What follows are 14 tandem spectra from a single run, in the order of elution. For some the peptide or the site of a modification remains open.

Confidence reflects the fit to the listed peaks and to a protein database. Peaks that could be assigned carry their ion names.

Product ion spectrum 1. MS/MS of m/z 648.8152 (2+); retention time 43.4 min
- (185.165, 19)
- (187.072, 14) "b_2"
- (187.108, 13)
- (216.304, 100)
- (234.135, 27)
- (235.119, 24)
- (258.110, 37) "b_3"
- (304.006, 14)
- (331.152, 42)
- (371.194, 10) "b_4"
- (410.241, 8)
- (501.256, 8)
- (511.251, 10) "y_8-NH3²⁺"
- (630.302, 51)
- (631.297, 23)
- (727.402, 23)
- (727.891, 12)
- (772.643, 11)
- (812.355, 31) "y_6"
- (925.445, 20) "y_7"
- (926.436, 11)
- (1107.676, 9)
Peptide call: GEALIYM(+15.99)EPEK with an M+1 precursor (confidence 0.85)

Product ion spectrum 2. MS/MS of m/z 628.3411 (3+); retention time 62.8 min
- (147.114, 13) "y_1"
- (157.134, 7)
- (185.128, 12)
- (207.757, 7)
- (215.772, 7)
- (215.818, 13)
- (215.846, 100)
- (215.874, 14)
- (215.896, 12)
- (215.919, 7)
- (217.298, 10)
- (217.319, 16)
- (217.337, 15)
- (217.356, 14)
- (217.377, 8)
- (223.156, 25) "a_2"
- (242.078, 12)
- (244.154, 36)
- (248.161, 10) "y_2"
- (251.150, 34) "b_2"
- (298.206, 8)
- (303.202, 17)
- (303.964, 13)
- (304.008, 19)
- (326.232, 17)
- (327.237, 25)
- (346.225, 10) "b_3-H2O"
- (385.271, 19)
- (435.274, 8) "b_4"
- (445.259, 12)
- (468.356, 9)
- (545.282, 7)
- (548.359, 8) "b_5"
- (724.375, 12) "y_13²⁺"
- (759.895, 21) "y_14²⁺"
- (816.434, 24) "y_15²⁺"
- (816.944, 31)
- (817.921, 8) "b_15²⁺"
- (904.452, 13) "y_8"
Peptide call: HLLALTSELANARDETK with an M+1 precursor (confidence 0.90)

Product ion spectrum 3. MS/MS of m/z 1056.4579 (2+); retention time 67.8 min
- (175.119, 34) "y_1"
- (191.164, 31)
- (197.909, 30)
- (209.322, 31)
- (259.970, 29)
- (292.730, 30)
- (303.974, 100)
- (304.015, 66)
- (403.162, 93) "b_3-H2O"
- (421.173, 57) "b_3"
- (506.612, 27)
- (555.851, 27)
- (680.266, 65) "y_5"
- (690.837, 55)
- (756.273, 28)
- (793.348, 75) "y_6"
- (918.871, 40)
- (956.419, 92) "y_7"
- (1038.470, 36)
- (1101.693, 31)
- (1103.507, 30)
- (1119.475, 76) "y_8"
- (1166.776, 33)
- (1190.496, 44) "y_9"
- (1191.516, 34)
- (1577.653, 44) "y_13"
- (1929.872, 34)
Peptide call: EYQLNDSAAYYLNDM(+15.99)ER with an M+1 precursor (confidence 0.99)

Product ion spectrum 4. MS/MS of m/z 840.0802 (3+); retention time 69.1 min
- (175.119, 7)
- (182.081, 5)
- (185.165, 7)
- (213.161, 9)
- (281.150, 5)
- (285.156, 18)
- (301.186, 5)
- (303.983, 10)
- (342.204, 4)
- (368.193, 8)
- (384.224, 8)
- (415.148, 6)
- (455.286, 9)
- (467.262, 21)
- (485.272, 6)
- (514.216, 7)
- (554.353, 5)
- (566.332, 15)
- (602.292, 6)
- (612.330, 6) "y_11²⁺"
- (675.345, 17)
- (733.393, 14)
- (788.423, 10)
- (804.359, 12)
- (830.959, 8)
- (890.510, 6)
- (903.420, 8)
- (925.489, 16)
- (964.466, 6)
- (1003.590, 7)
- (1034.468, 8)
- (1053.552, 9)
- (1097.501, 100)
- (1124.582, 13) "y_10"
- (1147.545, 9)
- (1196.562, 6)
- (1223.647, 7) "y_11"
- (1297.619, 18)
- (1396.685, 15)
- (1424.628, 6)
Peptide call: YGGDM(+15.99)PSKSQNIVFSC(+57.02)LAGVRSK with an M+1 precursor (confidence 0.30); TSSFAEPPGVPGAAAAAAGSAVAGGSSSGK with an M+1 precursor (confidence 0.15)
More than one sequence is compatible with the scan.

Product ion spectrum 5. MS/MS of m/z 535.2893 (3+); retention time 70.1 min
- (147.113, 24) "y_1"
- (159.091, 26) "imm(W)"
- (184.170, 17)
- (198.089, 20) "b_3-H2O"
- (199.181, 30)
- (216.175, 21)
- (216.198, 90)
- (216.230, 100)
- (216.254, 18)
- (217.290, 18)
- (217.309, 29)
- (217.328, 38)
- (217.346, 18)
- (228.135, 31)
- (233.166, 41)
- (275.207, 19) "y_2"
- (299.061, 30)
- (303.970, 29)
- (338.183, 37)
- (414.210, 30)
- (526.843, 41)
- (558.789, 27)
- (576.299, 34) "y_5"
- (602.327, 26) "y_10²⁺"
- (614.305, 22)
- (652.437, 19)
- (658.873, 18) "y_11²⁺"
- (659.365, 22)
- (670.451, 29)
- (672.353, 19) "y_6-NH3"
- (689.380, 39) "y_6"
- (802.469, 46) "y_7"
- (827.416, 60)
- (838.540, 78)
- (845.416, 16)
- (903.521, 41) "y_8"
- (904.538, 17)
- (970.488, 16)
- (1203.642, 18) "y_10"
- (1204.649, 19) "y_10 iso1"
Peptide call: GASAINWTLIEGDKK with an M+1 precursor (confidence 0.99)

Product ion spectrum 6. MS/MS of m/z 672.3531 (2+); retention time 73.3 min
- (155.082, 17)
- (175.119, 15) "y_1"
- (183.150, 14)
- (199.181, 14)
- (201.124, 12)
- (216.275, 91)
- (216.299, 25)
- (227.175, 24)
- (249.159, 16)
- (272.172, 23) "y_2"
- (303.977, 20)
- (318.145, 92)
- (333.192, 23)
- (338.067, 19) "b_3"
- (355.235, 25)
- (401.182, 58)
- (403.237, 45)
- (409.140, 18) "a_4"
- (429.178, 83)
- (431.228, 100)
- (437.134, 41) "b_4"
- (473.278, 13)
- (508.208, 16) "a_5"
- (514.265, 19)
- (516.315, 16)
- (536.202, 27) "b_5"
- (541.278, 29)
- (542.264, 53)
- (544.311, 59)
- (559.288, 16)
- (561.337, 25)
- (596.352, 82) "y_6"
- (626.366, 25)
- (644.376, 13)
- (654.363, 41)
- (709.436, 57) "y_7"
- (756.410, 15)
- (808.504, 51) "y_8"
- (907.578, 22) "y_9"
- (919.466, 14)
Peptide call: GC(+47.98)EVVVIPAGVPR (confidence 0.85)

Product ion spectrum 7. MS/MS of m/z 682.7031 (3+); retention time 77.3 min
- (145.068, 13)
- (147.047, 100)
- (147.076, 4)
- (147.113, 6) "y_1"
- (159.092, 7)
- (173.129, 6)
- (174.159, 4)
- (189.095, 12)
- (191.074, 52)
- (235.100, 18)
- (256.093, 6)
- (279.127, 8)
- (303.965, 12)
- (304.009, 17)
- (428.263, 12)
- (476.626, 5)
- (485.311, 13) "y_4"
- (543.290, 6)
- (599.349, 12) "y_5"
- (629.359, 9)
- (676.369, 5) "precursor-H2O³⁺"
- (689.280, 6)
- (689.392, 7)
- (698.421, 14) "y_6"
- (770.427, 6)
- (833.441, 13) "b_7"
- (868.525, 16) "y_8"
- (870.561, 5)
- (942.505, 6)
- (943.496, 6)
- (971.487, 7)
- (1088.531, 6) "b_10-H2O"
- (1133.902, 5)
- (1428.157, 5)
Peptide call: KYIEDAIGESAGLVNPLQK with an M+1 precursor (confidence 0.90)

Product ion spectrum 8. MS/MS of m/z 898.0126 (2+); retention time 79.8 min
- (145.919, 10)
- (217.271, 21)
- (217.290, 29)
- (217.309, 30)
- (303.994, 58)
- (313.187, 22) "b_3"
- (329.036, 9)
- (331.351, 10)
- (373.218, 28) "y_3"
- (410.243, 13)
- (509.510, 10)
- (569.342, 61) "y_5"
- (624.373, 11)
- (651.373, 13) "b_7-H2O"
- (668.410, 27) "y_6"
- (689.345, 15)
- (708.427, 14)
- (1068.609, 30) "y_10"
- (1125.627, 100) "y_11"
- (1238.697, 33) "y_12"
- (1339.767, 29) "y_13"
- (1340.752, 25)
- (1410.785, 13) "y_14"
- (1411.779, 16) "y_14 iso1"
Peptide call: LAQAATLGGLTEVPVPTR with an M+1 precursor (confidence 0.99)

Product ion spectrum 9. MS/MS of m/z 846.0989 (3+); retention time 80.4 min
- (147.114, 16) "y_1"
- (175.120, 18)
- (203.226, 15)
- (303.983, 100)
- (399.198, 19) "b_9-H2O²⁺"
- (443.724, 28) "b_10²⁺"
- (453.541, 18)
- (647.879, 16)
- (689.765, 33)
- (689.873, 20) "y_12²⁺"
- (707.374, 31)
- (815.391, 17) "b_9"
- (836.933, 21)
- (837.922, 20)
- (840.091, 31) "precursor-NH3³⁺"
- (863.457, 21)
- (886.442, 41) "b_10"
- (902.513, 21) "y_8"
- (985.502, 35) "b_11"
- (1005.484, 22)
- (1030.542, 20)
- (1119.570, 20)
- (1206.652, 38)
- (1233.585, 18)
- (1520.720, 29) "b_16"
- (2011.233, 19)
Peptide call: RGTGGVDTAAVGDTFDISNLDRLGK with an M+1 precursor (confidence 0.90)

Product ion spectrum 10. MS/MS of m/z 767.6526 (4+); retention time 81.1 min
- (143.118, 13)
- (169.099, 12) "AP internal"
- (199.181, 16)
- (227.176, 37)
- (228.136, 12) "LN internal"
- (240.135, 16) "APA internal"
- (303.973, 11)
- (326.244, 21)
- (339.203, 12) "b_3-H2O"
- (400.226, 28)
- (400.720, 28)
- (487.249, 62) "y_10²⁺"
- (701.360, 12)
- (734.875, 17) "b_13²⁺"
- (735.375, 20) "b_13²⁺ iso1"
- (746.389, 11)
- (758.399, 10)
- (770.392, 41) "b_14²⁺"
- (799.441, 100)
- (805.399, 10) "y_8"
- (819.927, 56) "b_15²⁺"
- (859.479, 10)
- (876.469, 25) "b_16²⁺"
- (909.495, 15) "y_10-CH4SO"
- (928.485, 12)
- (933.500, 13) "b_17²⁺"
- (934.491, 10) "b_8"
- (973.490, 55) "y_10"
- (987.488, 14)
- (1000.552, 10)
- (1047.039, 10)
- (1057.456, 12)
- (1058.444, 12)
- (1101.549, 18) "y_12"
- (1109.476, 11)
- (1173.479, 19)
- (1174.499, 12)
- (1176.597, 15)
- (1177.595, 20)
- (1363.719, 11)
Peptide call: KIDTELPHSSFNVAVLNVGAPAAGM(+15.99)NAAVR with an M+2 precursor (confidence 0.90)

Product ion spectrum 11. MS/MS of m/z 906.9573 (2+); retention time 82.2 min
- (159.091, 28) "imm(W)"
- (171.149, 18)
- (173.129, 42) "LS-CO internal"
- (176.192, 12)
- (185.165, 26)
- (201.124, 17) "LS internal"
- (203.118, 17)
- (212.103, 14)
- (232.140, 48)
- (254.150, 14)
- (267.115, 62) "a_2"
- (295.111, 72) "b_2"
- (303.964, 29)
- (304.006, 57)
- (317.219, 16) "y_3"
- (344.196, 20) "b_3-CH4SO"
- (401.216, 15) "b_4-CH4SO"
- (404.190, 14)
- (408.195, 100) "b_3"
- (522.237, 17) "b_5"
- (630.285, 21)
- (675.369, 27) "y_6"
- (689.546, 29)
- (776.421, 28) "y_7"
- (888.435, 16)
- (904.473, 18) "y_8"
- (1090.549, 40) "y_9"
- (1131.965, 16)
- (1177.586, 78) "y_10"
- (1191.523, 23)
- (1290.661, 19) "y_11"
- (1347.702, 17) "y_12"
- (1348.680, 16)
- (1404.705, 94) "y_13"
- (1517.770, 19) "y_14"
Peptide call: M(+15.99)FIGGLSWQTTQEGLK with an M+1 precursor (confidence 0.99)

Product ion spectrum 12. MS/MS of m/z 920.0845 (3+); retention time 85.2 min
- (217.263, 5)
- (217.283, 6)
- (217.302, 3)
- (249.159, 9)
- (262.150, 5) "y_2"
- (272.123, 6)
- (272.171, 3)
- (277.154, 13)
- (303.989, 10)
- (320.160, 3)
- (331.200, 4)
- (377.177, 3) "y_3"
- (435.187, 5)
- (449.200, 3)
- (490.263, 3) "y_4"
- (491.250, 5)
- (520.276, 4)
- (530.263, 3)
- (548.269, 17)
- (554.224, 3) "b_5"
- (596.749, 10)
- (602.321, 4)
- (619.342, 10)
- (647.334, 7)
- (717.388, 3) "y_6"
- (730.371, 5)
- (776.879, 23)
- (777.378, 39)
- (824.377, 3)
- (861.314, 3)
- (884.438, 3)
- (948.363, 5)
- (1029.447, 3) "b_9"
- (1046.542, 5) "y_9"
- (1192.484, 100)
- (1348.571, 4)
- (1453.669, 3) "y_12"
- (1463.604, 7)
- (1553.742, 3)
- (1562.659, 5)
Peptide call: HSTNNPYSQFQDEYSLEQVIDSR with an M+1 precursor (confidence 0.90)

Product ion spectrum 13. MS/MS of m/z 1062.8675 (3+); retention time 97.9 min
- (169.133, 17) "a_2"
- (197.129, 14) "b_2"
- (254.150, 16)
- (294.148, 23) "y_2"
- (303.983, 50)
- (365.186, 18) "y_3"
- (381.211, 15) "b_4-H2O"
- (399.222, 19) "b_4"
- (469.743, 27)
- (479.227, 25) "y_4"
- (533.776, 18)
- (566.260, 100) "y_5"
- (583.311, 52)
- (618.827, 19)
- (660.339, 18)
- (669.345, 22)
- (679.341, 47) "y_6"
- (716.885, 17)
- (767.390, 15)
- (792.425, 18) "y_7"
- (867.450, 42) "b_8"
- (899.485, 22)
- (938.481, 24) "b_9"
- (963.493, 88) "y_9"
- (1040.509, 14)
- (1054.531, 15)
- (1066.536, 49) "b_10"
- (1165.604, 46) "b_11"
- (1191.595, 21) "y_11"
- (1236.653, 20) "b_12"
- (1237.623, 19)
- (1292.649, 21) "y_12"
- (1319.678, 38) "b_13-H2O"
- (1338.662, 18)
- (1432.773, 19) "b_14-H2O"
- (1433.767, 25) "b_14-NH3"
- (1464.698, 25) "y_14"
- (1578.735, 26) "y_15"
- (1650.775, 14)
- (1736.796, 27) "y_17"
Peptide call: PVTTPEEIAQVATISANGDTEVGNIISNAM(+15.99)K (confidence 0.99)

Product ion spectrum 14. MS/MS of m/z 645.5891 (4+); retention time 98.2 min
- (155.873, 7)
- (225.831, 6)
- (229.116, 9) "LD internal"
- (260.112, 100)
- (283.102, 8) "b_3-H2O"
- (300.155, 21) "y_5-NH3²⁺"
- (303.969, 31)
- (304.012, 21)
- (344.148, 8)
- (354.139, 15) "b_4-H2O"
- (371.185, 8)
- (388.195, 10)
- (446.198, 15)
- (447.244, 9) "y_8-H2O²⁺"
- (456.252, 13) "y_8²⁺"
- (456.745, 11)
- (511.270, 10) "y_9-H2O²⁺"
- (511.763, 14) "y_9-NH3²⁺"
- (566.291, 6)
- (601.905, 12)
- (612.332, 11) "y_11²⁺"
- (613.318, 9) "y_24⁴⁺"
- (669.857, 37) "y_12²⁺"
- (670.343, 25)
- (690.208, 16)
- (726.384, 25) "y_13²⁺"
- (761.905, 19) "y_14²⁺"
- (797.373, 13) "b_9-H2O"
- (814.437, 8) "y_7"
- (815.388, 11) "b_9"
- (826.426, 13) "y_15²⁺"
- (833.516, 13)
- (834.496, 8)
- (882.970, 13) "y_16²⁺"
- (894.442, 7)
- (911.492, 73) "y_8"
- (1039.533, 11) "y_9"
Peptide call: EGNAAGTTLLEALDAIQPPTRPTDK (confidence 0.90)

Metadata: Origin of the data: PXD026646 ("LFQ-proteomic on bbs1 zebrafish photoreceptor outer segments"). Sample species: Danio rerio. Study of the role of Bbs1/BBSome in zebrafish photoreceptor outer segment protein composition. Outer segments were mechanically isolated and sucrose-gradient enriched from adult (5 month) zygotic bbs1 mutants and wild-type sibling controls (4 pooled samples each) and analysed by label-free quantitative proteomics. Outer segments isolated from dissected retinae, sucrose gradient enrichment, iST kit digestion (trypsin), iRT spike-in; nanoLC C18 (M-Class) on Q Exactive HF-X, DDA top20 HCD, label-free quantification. Sample conditions: material: photoreceptor outer segments (retina); genotype: bbs1 knockout; time: adult, 5 months; extract: sucrose gradient enriched outer segments. Proteolysis was carried out with trypsin. Ion dissociation was performed by HCD.